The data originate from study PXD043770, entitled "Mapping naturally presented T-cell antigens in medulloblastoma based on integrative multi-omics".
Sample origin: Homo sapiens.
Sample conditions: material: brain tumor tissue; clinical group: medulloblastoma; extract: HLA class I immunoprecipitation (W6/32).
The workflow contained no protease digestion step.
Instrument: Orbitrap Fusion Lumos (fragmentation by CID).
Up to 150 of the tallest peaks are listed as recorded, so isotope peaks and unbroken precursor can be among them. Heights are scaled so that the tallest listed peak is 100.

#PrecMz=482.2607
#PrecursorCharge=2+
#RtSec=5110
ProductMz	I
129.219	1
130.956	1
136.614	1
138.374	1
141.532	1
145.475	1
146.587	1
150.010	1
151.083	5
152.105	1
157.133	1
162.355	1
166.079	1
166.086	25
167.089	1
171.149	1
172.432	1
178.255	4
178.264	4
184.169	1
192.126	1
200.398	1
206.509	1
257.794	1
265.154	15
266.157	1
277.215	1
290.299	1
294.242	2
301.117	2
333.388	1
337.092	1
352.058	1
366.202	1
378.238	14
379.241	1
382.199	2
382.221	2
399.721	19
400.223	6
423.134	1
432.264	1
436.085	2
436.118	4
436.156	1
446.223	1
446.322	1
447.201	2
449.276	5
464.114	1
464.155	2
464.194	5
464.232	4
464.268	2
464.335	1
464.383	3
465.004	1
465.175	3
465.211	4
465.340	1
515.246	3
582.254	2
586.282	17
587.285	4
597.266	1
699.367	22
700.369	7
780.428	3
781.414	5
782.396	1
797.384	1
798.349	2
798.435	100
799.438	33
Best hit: NADTLALVF (prob. 95%)
Molecular formula: C44H70N10O14; Monoisotopic mass: 962.5073 Da; Cleavages seen: 5 of 8; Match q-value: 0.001; Protein's organism: Homo sapiens; Residues the ladder does not order: N1-D3, T4-L5
Assignments: y(1) = 166.086, y(1) M+1 = 167.089, y(2) = 265.154, y(2) M+1 = 266.157, b(3) = 301.117, y(3) = 378.238, y(3) M+1 = 379.241, y(4) = 449.276, b(5) = 515.246, b(6) = 586.282, b(6) M+1 = 587.285, b(7) = 699.367, b(7) M+1 = 700.369, b(8)-H2O = 780.428, b(8)-NH3 = 781.414, b(8) = 798.435, b(8) M+1 = 799.438